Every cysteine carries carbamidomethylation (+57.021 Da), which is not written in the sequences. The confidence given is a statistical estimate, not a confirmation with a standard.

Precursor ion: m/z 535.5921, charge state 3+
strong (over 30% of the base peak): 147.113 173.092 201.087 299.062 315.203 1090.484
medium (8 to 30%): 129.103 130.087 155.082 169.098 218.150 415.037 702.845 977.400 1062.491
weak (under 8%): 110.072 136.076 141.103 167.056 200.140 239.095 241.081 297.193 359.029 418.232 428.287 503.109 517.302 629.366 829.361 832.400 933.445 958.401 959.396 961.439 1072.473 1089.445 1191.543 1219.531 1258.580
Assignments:
147.113  y1+ +K
218.150  y2+ +A
315.203  y3+ +P
428.287  y4+ +L
629.366  y6+ +NS
702.845  y12++
201.087  b2+ +AE
129.103  y1-H2O+
130.087  y1-NH3+
200.140  y2-H2O+
297.193  y3-H2O+
958.401  b8-H2O+
173.092  a2+
141.103  int. PA-CO
169.098  int. PA
Proposed peptide: AEEETRMENSLPAK
Match confidence: 90%
Formula: C65H109N19O26S
Monoisotopic mass: 1603.7512 Da
Precursor error: +2.0 ppm
Share of listed intensity explained: 62%
Backbone bonds with an ion: 6 of 13
Source protein: GRB10-interacting GYF protein 2 (GIGYF2, Q6Y7W6)
Protein's organism: Homo sapiens
Order taken from the database: A1-E2, E3-E8, N9-S10

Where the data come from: Derived from Homo sapiens. Protease for the digest: trypsin. Tandem mass spectra were obtained by HCD.